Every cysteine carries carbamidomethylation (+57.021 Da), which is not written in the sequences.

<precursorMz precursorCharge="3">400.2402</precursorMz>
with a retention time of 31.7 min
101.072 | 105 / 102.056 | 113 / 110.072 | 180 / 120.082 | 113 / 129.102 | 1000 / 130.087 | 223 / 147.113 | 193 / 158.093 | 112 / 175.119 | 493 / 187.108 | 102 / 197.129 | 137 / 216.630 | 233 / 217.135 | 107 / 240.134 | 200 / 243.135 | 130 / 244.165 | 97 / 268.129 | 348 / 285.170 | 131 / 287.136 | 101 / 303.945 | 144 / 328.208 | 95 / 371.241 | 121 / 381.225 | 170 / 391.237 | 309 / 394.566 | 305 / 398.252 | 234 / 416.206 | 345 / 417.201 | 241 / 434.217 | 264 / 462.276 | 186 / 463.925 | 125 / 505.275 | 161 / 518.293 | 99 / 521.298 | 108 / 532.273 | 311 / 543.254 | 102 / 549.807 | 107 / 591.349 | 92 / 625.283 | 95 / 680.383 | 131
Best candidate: QRLPGQKPFK
Match confidence: confident, 99%
Molecular formula: C55H91N17O13
Monoisotopic mass: 1197.6982 Da
Mass error: +0.5 ppm
Backbone bonds with an ion: 5 of 9
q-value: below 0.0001
From protein: Pyridoxal-dependent decarboxylase domain-containing protein 1 (Pdxdc1, Q99K01)
Taxon: Mus musculus
Observed mass: 1197.699 Da
Assigned peaks: 147.113 (y1+), 391.237 (y3+), 285.170 (b2+), 398.252 (b3+), 680.383 (b6+), 129.102 (y1-H2O+), 130.087 (y1-NH3+), 381.225 (b3-NH3+), 518.293 (b9-NH3++), 101.072 (a1+), 394.566 (parent-NH3+++), 120.082 (Imm-F)

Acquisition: The sample derives from Mus musculus. Conditions of this sample: genotype: wild type; health: healthy. The digest was prepared with trypsin. Spectra were recorded on Q Exactive HF-X using HCD fragmentation.